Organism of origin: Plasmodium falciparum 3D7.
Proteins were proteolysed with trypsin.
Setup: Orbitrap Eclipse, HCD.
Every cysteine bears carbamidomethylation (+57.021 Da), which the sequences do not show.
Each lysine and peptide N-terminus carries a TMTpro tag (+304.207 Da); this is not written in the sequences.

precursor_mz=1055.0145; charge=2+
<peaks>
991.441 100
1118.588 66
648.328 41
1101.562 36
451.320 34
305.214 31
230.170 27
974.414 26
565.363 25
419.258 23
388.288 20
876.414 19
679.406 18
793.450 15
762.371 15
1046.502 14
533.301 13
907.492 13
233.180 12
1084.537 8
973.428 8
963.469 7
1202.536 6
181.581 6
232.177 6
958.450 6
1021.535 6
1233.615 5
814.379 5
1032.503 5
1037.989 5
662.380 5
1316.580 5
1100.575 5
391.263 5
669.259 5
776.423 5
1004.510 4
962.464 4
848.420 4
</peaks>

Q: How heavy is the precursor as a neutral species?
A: 2108.014 Da. Working: subtract the proton mass 1.00728 from the m/z, then multiply by 2.

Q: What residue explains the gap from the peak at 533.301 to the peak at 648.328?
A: Taking the difference yields 115.027, in agreement with aspartate (D), residue mass 115.027.

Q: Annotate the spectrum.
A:
y1: 451.320
y2: 565.363
y3: 679.406
y4: 793.450
y5: 907.492
y6: 1021.535
y7: 1118.588
y8: 1233.615
b1: 419.258
b2: 533.301
b3: 648.328
b4: 762.371
b5: 876.414
b6: 991.441
b8: 1202.536
b9: 1316.580
y3-NH3: 662.380
y4-NH3: 776.423
y6-NH3: 1004.510
y7-NH3: 1101.562
b6-H2O: 973.428
b6-NH3: 974.414
a1: 391.263
a5: 848.420
precursor-NH3++: 1046.502
whole tag: 305.214

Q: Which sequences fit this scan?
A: NNDNNDPNNNNNK (99%)

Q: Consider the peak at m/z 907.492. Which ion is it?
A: The ion at m/z 907.492 is y5, corresponding to the last 5 residues (NNNNK), charge 1+.